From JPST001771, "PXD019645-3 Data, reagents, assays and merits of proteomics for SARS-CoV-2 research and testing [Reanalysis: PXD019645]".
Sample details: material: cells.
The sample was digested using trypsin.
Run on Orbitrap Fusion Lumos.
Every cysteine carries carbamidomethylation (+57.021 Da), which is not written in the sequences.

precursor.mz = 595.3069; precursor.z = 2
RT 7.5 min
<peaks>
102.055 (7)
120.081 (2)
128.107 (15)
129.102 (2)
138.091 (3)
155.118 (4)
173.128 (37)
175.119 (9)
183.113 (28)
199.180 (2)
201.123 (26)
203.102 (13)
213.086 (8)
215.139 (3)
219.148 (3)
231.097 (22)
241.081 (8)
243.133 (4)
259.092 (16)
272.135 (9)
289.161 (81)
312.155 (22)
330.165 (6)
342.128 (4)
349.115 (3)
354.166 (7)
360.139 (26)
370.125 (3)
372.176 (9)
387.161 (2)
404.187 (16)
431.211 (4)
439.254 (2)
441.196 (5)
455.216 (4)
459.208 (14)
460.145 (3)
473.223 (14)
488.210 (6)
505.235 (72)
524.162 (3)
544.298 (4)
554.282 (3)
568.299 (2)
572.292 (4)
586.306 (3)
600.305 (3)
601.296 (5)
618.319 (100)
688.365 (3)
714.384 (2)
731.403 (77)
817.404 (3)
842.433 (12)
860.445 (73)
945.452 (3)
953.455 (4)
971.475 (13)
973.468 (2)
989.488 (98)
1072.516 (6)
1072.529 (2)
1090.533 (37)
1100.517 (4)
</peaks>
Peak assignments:
| m/z | ion |
|---|---|
| 175.12 | y1 |
| 289.16 | y2 |
| 404.19 | y3 |
| 505.24 | y4 |
| 618.32 | y5 |
| 731.40 | y6 |
| 860.45 | y7 |
| 989.49 | y8 |
| 1090.53 | y9 |
| 201.12 | b2 |
| 330.17 | b3 |
| 459.21 | b4 |
| 572.29 | b5 |
| 272.14 | y2-NH3 |
| 387.16 | y3-NH3 |
| 488.21 | y4-NH3 |
| 600.31 | y5-H2O |
| 601.30 | y5-NH3 |
| 842.43 | y7-H2O |
| 971.48 | y8-H2O |
| 1072.53 | y9-H2O |
| 183.11 | b2-H2O |
| 312.16 | b3-H2O |
| 441.20 | b4-H2O |
| 554.28 | b5-H2O |
| 173.13 | a2 |
| 431.21 | a4 |
| 544.30 | a5 |
| 203.10 | internal-TE-CO |
| 213.09 | internal-TE-H2O |
| 215.14 | internal-LT |
| 231.10 | internal-TE |
| 241.08 | internal-EE-H2O |
| 243.13 | internal-EL |
| 259.09 | internal-EE |
| 342.13 | internal-TEE-H2O |
| 354.17 | internal-EEL-H2O |
| 360.14 | internal-TEE |
| 372.18 | internal-EEL |
| 473.22 | internal-TEEL |
| 102.06 | imm. E |
Sequence: VTEELLTDNR - 99%
Modified residues: none
Calculated monoisotopic mass: 1188.5986 Da
Mass error: +0.5 ppm
Intensity explained: 92%
Measured neutral mass: 1188.599 Da